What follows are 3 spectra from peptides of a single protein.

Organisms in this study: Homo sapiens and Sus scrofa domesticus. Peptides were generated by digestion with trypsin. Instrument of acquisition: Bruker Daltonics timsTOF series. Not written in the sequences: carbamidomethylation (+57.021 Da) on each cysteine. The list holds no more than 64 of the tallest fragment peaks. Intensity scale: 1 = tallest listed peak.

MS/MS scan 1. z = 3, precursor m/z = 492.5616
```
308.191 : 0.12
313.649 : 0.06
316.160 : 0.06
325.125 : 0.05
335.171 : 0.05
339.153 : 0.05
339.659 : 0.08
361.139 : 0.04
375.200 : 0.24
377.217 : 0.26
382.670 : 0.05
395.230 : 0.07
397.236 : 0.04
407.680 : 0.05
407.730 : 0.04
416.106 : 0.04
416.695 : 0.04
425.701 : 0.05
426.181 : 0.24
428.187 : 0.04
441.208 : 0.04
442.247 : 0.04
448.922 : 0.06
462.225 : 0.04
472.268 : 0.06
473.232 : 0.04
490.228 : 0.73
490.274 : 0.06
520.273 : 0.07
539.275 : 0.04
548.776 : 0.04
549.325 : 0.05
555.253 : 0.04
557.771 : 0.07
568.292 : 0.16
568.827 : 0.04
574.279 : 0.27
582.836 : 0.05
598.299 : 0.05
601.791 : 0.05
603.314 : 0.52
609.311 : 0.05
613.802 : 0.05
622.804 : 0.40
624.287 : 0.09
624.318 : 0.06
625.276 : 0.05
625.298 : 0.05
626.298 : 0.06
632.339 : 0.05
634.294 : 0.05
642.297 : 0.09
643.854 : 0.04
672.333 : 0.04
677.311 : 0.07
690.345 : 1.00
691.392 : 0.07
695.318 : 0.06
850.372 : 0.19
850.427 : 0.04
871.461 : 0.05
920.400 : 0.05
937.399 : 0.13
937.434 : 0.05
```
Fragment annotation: 375.200 y3 | 490.228 y4 | 603.314 y5 | 690.345 y6 | 850.372 y7 | 937.399 y8 | 574.279 y10^2 | 622.804 y11^2 | 426.181 b4 | 539.275 b5 | 626.298 b6 | 672.333 y6-H2O | 613.802 y11-H2O^2 | 395.230 internal PPLS | 642.297 internal PPLSCS
Peptide call: ACPPLSCSLDEAR
How sure: 99%

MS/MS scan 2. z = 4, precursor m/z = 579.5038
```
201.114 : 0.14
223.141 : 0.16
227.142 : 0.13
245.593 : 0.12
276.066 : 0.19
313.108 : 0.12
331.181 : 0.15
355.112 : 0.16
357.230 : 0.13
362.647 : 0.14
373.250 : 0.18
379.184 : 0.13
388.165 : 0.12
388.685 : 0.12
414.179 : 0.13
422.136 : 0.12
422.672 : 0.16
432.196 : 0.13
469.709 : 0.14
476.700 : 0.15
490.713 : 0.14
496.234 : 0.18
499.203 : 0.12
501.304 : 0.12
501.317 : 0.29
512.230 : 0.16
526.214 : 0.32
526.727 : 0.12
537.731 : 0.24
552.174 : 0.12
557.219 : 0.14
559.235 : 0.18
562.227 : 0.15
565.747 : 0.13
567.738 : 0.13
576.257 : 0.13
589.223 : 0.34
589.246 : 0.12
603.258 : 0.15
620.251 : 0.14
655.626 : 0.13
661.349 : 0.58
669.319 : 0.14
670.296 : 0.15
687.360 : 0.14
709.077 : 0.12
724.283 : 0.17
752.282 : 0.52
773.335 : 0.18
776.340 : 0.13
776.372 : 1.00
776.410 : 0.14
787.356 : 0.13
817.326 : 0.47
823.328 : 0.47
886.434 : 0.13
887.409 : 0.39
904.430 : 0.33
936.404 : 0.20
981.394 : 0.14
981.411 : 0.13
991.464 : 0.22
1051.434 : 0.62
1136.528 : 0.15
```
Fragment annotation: 373.250 y3 | 501.317 y4 | 661.349 y5 | 331.181 y5^2 | 776.372 y6 | 388.685 y6^2 | 904.430 y7 | 991.464 y8 | 496.234 y8^2 | 576.257 y9^2 | 817.326 b7 | 1051.434 b9 | 526.214 b9^2 | 886.434 y7-H2O | 887.409 y7-NH3 | 567.738 y9-NH3^2 | 276.066 internal DC | 388.165 internal CQV
Peptide call: DLAGHCYYALCSQDCQVVR
How sure: 99%

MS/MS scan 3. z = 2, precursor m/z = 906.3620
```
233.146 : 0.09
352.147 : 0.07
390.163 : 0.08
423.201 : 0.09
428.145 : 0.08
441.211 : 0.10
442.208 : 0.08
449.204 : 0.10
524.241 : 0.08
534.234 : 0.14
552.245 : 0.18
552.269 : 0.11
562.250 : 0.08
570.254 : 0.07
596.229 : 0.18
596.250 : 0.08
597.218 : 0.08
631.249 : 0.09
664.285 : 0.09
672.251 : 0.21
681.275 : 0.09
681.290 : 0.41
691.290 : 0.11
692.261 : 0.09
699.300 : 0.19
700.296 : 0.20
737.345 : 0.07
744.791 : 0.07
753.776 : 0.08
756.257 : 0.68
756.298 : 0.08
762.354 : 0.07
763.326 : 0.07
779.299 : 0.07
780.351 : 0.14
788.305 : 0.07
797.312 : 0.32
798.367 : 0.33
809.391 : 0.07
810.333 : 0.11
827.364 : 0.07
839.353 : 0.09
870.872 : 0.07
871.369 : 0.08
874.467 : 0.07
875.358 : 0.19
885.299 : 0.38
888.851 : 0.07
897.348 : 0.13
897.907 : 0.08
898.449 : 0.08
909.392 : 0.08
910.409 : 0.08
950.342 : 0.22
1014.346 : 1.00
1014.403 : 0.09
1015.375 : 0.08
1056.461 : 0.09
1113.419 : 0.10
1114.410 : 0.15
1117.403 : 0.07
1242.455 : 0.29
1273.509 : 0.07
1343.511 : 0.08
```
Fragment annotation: 596.229 y5 | 756.257 y6 | 885.299 y7 | 1014.346 y8 | 1113.419 y9 | 1242.455 y10 | 1343.511 y11 | 672.251 y11^2 | 753.776 y12^2 | 797.312 y13^2 | 570.254 b5 | 699.300 b6 | 798.367 b7 | 1056.461 b9 | 1273.509 b11 | 692.261 y6-CH4SO | 950.342 y8-CH4SO | 744.791 y12-H2O^2 | 788.305 y13-H2O^2 | 552.245 b5-H2O | 681.290 b6-H2O | 780.351 b7-H2O | 909.392 b8-H2O | 897.348 precursor-H2O^2
Peptide call: AFSYTEVEECGCM[Oxidation]GR
How sure: 99%

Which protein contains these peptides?
Mucin-5AC (MUC5AC, P98088, Homo sapiens).